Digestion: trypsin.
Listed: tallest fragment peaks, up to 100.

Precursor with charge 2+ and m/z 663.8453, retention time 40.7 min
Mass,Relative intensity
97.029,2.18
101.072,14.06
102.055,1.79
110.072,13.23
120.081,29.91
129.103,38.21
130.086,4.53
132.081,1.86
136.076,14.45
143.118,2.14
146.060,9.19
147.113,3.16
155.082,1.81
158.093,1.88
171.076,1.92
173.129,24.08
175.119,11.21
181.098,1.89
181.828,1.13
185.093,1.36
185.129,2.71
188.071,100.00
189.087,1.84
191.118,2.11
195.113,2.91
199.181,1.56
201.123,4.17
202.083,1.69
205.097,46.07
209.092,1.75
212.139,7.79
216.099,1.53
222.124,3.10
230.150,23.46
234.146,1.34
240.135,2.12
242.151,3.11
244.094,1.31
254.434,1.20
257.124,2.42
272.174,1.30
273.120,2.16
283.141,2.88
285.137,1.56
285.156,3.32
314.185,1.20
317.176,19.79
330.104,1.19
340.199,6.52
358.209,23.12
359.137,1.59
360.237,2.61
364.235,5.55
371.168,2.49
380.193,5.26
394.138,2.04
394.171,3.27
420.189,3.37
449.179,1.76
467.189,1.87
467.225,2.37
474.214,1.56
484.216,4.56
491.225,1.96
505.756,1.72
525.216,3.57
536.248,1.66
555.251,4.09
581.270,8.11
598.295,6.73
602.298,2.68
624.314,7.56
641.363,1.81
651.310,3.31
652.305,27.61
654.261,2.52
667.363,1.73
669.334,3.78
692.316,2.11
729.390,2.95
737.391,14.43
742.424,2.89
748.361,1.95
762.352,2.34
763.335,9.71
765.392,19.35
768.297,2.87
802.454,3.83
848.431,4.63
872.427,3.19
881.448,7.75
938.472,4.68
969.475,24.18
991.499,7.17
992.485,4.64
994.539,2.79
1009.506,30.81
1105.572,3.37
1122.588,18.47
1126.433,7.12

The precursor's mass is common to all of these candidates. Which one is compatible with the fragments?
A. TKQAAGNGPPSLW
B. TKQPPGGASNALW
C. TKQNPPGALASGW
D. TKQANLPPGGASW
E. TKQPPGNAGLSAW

Selected: B, TKQPPGGASNALW.

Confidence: 0.99
Fragment ions: immonium Q (101.07), y1 (205.10), b2-H2O (212.14), internal GAS (216.10), b2 (230.15), internal ASN (273.12), internal PGGA (283.14), b3-H2O (340.20), b3 (358.21), internal QPPG (380.19), internal PPGGAS (467.23), internal PGGASN (484.22), b8 (737.39), y9 (872.43), b10 (938.47), y10 (969.48), b11-H2O (991.50), b11-NH3 (992.49), b11 (1009.51), b12-NH3 (1105.57), b12 (1122.59)